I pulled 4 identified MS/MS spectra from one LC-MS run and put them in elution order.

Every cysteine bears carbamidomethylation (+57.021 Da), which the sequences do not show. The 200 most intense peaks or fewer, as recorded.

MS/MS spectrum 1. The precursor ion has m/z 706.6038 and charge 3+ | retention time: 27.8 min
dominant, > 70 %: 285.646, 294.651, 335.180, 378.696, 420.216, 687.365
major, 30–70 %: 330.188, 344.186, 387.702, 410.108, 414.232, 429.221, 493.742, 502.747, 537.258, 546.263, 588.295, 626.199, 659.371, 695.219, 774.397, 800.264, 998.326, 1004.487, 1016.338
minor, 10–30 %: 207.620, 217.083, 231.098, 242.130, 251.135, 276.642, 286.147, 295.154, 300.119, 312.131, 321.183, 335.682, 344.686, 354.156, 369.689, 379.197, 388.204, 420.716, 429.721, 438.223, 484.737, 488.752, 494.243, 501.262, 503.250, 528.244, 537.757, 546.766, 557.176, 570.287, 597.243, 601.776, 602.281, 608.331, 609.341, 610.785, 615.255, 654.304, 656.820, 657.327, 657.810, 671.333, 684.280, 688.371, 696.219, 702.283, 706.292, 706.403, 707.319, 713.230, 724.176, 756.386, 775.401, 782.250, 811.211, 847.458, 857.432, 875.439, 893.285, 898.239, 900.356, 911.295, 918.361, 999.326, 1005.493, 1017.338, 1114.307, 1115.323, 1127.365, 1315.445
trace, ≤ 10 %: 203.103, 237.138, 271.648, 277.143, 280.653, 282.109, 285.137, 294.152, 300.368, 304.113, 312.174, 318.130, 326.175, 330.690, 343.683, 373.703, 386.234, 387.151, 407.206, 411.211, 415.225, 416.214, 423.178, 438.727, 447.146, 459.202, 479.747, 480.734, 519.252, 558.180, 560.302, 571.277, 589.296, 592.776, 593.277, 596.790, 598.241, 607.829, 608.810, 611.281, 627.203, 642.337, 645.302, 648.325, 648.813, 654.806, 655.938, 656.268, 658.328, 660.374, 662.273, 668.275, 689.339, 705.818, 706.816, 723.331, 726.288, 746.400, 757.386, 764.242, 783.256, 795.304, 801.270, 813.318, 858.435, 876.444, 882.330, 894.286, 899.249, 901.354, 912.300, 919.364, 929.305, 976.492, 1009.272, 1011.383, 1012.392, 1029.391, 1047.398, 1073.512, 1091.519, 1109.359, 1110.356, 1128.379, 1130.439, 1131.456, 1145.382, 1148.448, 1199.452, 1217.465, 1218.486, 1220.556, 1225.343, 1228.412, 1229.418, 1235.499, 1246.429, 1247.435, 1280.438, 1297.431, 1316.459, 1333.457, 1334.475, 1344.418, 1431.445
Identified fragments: [(410.11, "y3"), (557.18, "y4"), (724.18, "y5"), (811.21, "y6"), (898.24, "y7"), (1114.31, "y9"), (1431.45, "y12"), (414.23, "b4"), (207.62, "b4^2"), (501.26, "b5"), (251.14, "b5^2"), (588.30, "b6"), (294.65, "b6^2"), (687.37, "b7"), (344.19, "b7^2"), (774.40, "b8"), (387.70, "b8^2"), (875.44, "b9"), (438.22, "b9^2"), (1004.49, "b10"), (502.75, "b10^2"), (1091.52, "b11"), (546.26, "b11^2"), (1220.56, "b12"), (610.79, "b12^2"), (654.30, "b13^2"), (312.13, "y3-H3PO4"), (459.20, "y4-H3PO4"), (626.20, "y5-H3PO4"), (713.23, "y6-H3PO4"), (800.26, "y7-H3PO4"), (929.31, "y8-H3PO4"), (1009.27, "y8-H2O"), (1016.34, "y9-H3PO4"), (1145.38, "y10-H3PO4"), (1225.34, "y10-H2O"), (1246.43, "y11-H3PO4"), (1333.46, "y12-H3PO4"), (242.13, "b5-H2O^2"), (570.29, "b6-H2O"), (285.65, "b6-H2O^2"), (335.18, "b7-H2O^2"), (756.39, "b8-H2O"), (378.70, "b8-H2O^2"), (857.43, "b9-H2O"), (429.22, "b9-H2O^2"), (493.74, "b10-H2O^2"), (1073.51, "b11-H2O"), (537.26, "b11-H2O^2"), (601.78, "b12-H2O^2"), (386.23, "a4"), (560.30, "a6"), (659.37, "a7"), (746.40, "a8"), (976.49, "a10"), (203.10, "int(TE-CO)"), (217.08, "int(ES)"), (231.10, "int(TE)"), (285.14, "int(FH)"), (300.12, "int(STE-H2O)"), (304.11, "int(SES)"), (318.13, "int(STE)"), (286.15, "b6-H2O^2+i"), (295.15, "b6^2+i"), (335.68, "b7-H2O^2+i"), (344.69, "b7^2+i"), (379.20, "b8-H2O^2+i"), (388.20, "b8^2+i"), (429.72, "b9-H2O^2+i"), (438.73, "b9^2+i"), (494.24, "b10-H2O^2+i"), (503.25, "b10^2+i"), (537.76, "b11-H2O^2+i"), (546.77, "b11^2+i"), (558.18, "y4+i"), (589.30, "b6+i"), (602.28, "b12-H2O^2+i"), (611.28, "b12^2+i"), (627.20, "y5-H3PO4+i"), (654.81, "b13^2+i"), (660.37, "a7+i"), (688.37, "b7+i"), (757.39, "b8-H2O+i"), (775.40, "b8+i"), (801.27, "y7-H3PO4+i"), (858.44, "b9-H2O+i"), (876.44, "b9+i"), (899.25, "y7+i"), (1005.49, "b10+i"), (1017.34, "y9-H3PO4+i"), (1247.44, "y11-H3PO4+i")]
Peptide candidates: {"R[+6.0201]GGHSSVSTESESSS[+79.9663]FHSS[+79.9663]": "85%", "R[+6.0201]GGHSSVSTESESS[+79.9663]SFHSS[+79.9663]": "10%"}

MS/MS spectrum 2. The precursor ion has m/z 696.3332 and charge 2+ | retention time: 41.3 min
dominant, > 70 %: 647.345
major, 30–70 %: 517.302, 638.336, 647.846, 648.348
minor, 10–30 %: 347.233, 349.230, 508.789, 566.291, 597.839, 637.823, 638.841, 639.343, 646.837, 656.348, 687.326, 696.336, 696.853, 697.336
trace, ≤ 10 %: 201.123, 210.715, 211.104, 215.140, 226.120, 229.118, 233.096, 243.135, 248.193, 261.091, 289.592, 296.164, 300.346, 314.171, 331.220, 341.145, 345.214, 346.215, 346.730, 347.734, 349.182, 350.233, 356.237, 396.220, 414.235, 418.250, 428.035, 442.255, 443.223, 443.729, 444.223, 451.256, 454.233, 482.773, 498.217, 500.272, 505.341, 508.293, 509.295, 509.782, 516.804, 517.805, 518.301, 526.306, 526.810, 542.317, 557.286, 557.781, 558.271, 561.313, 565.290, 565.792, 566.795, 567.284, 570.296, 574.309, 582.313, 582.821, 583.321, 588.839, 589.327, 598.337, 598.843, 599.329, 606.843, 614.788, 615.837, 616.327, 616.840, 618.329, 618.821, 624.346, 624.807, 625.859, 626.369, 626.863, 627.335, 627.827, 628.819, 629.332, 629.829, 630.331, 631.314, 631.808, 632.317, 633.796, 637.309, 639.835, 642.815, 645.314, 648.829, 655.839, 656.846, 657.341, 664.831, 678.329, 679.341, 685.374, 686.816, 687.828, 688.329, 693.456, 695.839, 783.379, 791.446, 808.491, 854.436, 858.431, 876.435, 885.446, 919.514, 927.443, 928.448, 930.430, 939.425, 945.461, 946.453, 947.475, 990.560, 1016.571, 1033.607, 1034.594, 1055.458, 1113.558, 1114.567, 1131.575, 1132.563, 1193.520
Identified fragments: [(349.23, "y3"), (396.22, "y6^2"), (1131.58, "y9"), (566.29, "y9^2"), (631.81, "y10^2"), (261.09, "b2"), (876.44, "b7"), (331.22, "y3-H2O"), (418.25, "y4-H3PO4"), (498.22, "y4-H2O"), (693.46, "y6-H3PO4"), (347.23, "y6-H3PO4^2"), (808.49, "y7-H3PO4"), (1033.61, "y9-H3PO4"), (517.30, "y9-H3PO4^2"), (557.78, "y9-NH3^2"), (582.82, "y10-H3PO4^2"), (858.43, "b7-H2O"), (945.46, "b8-H3PO4"), (1113.56, "b10-H3PO4"), (1193.52, "b10-H2O"), (233.10, "a2"), (647.35, "precursor-H3PO4^2"), (687.33, "precursor-H2O^2"), (696.34, "precursor^2"), (201.12, "int(DL-CO)"), (226.12, "int(PQ)"), (229.12, "int(DL)"), (341.15, "int(PQD)"), (454.23, "int(PQDL)"), (347.73, "y6-H3PO4^2+i"), (350.23, "y3+i"), (517.81, "y9-H3PO4^2+i"), (566.80, "y9^2+i"), (583.32, "y10-H3PO4^2+i"), (647.85, "precursor-H3PO4^2+i"), (648.35, "precursor-H3PO4^2+2i"), (687.83, "precursor-H2O^2+i"), (688.33, "precursor-H2O^2+2i"), (1114.57, "b10-H3PO4+i")]
Peptide candidates: {"EMPQDLR[+6.0201]S[+79.9663]PAR[+6.0201]": "99%"}

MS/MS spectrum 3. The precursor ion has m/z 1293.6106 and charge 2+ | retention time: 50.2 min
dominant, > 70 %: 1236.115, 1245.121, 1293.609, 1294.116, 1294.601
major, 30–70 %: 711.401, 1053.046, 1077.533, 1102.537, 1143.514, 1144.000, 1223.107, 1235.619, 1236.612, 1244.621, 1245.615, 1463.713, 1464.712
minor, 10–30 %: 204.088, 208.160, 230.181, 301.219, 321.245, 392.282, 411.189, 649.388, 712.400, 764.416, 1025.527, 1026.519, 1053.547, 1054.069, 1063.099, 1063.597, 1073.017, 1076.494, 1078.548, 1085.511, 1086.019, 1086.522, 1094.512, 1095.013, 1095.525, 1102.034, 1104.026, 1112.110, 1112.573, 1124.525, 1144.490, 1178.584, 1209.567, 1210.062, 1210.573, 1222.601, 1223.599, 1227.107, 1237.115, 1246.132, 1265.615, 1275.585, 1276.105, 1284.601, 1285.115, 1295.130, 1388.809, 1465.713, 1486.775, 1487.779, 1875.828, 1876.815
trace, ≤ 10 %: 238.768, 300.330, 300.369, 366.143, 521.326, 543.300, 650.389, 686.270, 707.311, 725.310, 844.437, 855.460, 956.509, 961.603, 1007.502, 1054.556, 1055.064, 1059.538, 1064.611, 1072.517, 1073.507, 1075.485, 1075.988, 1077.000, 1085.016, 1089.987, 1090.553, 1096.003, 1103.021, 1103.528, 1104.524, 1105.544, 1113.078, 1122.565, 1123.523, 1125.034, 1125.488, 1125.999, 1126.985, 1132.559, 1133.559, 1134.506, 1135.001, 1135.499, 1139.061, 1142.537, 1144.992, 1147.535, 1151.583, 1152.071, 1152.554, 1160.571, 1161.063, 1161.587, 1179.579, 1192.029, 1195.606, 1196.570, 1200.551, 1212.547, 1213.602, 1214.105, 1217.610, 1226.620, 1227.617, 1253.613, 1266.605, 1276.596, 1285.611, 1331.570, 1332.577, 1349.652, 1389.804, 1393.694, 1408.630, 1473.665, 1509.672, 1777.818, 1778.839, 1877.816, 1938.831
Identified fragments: [(208.16, "y2"), (321.25, "y3"), (392.28, "y4"), (521.33, "y5"), (649.39, "y6"), (764.42, "y7"), (1077.53, "y10"), (1178.58, "y11"), (1265.62, "y12"), (1463.71, "y14"), (1875.83, "y18"), (1143.51, "y22^2"), (1209.57, "y23^2"), (301.22, "b3"), (711.40, "b7"), (855.46, "b9"), (956.51, "b10"), (1123.52, "b11"), (1408.63, "b14"), (1509.67, "b15"), (1059.54, "y10-H2O"), (1160.57, "y11-H2O"), (1349.65, "y13-NH3"), (1777.82, "y18-H3PO4"), (1094.51, "y22-H3PO4^2"), (1134.51, "y22-H2O^2"), (1200.55, "y23-H2O^2"), (1025.53, "b11-H3PO4"), (1122.57, "b12-H3PO4"), (1244.62, "precursor-H3PO4^2"), (1284.60, "precursor-H2O^2"), (1293.61, "precursor^2"), (230.18, "int(PK[+4.0251])"), (411.19, "int(PPTD)"), (686.27, "int(PSEDQE)"), (650.39, "y6+i"), (712.40, "b7+i"), (1095.01, "y22-H3PO4^2+i"), (1095.53, "y22-H3PO4^2+2i"), (1135.00, "y22-H2O^2+i"), (1135.50, "y22-H2O^2+2i"), (1179.58, "y11+i"), (1210.06, "y23^2+i"), (1210.57, "y23^2+2i"), (1245.12, "precursor-H3PO4^2+i"), (1245.62, "precursor-H3PO4^2+2i"), (1294.12, "precursor^2+i"), (1464.71, "y14+i"), (1465.71, "y14+2i")]
Peptide candidates: {"APK[+4.0251]PPTDGSTS[+79.9663]PTSTPSEDQEALGK[+4.0251]": "95%"}

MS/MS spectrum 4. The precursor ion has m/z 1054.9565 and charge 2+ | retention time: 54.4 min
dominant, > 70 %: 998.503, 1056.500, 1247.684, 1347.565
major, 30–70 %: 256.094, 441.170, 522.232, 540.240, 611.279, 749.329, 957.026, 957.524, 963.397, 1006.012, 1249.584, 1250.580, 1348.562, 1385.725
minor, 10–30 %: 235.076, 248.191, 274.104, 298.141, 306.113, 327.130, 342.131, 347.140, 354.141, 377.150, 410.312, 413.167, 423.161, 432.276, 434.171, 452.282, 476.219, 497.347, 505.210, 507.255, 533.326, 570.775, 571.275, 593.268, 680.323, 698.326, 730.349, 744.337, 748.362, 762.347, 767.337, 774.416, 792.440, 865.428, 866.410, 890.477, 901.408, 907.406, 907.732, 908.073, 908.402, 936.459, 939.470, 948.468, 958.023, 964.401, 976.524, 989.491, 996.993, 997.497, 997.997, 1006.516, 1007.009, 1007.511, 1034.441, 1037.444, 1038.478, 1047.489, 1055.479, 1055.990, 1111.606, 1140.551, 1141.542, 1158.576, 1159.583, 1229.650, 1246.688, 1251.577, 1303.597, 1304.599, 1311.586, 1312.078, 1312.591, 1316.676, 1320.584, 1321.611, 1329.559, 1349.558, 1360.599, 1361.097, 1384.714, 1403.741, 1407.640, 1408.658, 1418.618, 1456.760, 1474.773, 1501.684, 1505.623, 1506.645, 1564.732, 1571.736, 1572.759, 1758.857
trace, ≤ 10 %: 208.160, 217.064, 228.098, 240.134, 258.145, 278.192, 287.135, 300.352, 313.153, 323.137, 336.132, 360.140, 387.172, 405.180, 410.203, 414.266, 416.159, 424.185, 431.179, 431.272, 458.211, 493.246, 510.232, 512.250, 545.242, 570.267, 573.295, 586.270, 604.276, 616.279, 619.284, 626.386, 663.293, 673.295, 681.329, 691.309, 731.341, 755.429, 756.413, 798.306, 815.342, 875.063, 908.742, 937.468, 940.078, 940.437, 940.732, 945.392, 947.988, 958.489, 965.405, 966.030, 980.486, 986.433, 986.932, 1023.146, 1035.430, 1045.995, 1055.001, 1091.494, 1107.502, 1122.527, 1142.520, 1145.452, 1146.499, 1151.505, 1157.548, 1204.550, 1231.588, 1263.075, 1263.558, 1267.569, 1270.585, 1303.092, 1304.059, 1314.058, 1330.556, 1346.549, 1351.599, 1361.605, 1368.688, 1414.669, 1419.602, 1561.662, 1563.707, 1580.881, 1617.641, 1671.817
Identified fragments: [(208.16, "y2"), (452.28, "y4"), (619.28, "y5"), (963.40, "y8"), (1034.44, "y9"), (1347.57, "y12"), (1505.62, "y14"), (258.15, "b3"), (405.18, "b4"), (476.22, "b5"), (604.28, "b6"), (691.31, "b7"), (762.35, "b8"), (865.43, "y8-H3PO4"), (945.39, "y8-H2O"), (936.46, "y9-H3PO4"), (1249.58, "y12-H3PO4"), (1329.56, "y12-H2O"), (240.13, "b3-H2O"), (387.17, "b4-H2O"), (458.21, "b5-H2O"), (586.27, "b6-H2O"), (673.30, "b7-H2O"), (744.34, "b8-H2O"), (937.47, "y9-H3PO4+i"), (964.40, "y8+i"), (965.41, "y8+2i"), (1250.58, "y12-H3PO4+i"), (1251.58, "y12-H3PO4+2i"), (1330.56, "y12-H2O+i"), (1348.56, "y12+i"), (1349.56, "y12+2i")]
Peptide candidates: {"VASM[+15.9949]AQSAPSEAPSCS[+79.9663]PFGK[+4.0251]": "85%", "VASM[+15.9949]AQSAPSEAPS[+79.9663]CSPFGK[+4.0251]": "5%"}

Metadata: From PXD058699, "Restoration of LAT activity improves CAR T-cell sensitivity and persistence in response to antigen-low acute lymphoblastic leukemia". The sample is from Homo sapiens. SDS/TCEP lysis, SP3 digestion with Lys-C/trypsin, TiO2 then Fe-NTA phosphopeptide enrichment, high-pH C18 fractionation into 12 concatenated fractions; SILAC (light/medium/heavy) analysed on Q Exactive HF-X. The sample: strain: Jurkat (CD22BBz CAR clone) co-incubated with NALM6; material: cells; time: 15 min co-incubation; extract: phosphopeptides (TiO2 and Fe-NTA enrichment); fraction: high pH fraction 11. The protein sample was treated with trypsin for digestion. Fragmentation was carried out by HCD, with Q Exactive HF-X as the instrument.